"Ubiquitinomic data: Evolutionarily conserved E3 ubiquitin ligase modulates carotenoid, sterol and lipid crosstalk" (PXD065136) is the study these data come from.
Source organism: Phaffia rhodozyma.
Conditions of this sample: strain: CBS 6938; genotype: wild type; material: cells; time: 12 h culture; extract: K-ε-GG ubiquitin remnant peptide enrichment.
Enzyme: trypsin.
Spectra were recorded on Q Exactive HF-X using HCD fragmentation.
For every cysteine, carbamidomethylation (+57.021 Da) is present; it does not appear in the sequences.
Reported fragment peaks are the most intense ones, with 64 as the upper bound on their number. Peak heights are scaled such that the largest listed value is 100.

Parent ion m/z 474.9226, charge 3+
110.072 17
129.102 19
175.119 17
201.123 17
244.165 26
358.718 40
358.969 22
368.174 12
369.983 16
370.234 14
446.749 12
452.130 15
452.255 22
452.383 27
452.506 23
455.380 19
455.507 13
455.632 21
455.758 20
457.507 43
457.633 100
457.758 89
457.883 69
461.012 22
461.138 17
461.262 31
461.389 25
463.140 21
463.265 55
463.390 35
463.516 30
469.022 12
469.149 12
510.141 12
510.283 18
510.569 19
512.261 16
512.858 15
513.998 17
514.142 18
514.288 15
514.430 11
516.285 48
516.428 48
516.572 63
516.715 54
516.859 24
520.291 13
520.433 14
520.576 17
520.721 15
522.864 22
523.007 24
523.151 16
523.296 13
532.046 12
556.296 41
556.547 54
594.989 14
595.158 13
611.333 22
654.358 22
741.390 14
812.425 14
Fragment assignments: 244.165 = y2; 611.333 = y5; 654.358 = b6; 129.102 = y1-H2O; 175.119 = b3-H2O++; 110.072 = immonium H; 512.261 = y4; 741.390 = b7; 812.425 = b8
Sequence: RPITADSAVMHPK
Posterior probability: 0.90
Modifications: none | Molecular formula: C61H103N19O18S | Calculated mass: 1421.7449 Da | Intensity explained: 10% | Bonds covered: 5 of 12 | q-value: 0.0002 | Species: Phaffia rhodozyma | Precursor neutral mass: 1421.746 Da | Order not fixed by the main ion series: R1-D6, M10-H11, P12-K13